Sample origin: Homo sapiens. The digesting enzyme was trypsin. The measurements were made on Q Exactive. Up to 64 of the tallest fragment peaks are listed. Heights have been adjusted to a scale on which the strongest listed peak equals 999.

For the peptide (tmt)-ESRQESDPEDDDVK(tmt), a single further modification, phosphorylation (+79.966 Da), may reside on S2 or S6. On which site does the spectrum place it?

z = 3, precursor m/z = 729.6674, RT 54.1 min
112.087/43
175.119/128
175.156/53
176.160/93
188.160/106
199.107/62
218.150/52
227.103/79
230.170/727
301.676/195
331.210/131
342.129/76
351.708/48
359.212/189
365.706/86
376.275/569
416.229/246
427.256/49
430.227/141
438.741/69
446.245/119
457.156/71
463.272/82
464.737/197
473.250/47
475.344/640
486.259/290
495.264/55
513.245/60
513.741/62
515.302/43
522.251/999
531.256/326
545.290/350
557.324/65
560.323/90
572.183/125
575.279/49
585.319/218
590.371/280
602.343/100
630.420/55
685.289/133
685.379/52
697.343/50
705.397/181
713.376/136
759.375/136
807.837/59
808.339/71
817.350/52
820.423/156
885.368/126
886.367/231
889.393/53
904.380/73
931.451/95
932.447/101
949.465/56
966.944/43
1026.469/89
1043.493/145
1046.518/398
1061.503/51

Modification at S6 explains b3++ at 301.676, b5++ at 430.227 and b2+ at 446.245; modification at S2 does not. So it is S6: (tmt)-ESRQES(ph)DPEDDDVK(tmt).

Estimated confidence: 99%
Ions assigned:
112.087,imm. R-NH3
199.107,internal PE-CO
227.103,internal PE
230.170,tag ion
301.676,b3++
342.129,internal DPE
359.212,b1+
365.706,b4++
376.275,y1+
430.227,b5++
446.245,b2+
457.156,internal DPED
464.737,b6-H3PO4++
475.344,y2+
522.251,b7-H3PO4++
572.183,internal PEDDD
585.319,b3-NH3+
590.371,y3+
602.343,b3+
705.397,y4+
713.376,b4-NH3+
807.837,b12-H3PO4++
808.339,b12-H3PO4++ isotope
820.423,y5+
931.451,y6-H2O+
932.447,y6-NH3+
949.465,y6+
1043.493,b7-H3PO4+
1046.518,y7+